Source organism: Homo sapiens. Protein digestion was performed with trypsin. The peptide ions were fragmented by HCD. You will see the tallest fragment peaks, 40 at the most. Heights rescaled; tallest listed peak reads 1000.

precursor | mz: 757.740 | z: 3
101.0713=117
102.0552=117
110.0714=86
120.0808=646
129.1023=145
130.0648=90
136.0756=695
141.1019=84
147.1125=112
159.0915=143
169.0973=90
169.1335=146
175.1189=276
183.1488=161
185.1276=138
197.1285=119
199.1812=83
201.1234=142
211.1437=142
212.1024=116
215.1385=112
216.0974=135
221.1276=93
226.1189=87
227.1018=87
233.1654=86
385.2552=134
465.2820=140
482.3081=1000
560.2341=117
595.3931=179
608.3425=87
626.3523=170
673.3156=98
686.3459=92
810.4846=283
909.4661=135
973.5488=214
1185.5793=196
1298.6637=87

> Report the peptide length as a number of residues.
It contains 20 residues.

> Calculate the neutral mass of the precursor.
A neutral mass of 2270.198 Da follows from (m/z − 1.00728) × 3.

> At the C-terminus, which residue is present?
Arginine [R].

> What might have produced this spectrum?
LPNSTLPEGFELYSQLPPLR
Match confidence: almost certain, 99%

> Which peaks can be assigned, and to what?
101.0713 imm(Q), 102.0552 imm(E), 120.0808 imm(F), 136.0756 imm(Y), 175.1189 y(1), 183.1488 a(2), 197.1285 TL-H2O internal, 211.1437 b(2), 212.1024 PN internal, 215.1385 TL internal, 216.0974 SQ internal, 227.1018 PE internal, 385.2552 y(3), 465.2820 y(4)-NH3, 482.3081 y(4), 560.2341 PEGFE internal, 595.3931 y(5), 608.3425 y(10)++, 626.3523 b(6), 673.3156 PEGFEL internal, 810.4846 y(7), 909.4661 b(9), 973.5488 y(8), 1185.5793 b(11), 1298.6637 b(12)

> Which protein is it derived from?
RNA polymerase II-associated protein 1 (RPAP1, Q9BWH6), residues 1355 to 1374.

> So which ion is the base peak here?
The ion at m/z 482.3081 is y(4), corresponding to the last 4 residues (PPLR), charge 1+.